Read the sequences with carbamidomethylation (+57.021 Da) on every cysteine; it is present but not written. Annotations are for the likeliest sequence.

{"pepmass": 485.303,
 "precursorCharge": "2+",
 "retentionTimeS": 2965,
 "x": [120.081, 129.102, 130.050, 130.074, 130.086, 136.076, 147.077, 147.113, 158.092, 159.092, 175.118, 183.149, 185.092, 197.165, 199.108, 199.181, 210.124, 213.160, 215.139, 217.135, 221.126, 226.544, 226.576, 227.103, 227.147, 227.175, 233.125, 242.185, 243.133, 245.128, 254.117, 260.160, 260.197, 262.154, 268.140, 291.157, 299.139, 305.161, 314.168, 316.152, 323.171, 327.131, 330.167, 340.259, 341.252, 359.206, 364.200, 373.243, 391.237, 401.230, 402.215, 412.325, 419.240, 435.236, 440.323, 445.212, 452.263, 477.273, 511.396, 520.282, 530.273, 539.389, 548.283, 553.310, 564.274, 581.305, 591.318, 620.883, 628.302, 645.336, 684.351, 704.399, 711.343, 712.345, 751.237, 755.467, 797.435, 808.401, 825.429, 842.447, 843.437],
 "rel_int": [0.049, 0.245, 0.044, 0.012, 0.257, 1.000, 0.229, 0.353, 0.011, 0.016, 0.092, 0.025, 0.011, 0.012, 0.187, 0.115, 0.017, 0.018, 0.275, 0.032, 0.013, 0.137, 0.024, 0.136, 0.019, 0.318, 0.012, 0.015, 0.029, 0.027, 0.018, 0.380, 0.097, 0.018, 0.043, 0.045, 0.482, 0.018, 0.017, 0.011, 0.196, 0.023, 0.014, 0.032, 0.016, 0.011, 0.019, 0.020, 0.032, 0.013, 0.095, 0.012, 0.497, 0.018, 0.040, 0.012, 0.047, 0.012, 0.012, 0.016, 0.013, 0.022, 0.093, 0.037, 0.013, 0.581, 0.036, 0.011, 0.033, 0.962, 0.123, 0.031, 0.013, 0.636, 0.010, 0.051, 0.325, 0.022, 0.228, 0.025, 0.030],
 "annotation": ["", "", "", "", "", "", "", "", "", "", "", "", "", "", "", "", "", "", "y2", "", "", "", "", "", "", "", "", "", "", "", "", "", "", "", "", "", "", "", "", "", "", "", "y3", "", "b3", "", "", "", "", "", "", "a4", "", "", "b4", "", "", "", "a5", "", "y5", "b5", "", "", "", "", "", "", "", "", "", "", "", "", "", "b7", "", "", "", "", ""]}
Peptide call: KVIVVTDPV (confidence 0.45)
Observed mass: 968.591 Da

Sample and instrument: In terms of species, the sample is from Fervidobacterium pennivorans DSM 9078. Sample conditions: strain: DSM 9078; genome: CP003260. The digesting enzyme was trypsin. Analysis was carried out on Orbitrap Exploris 480.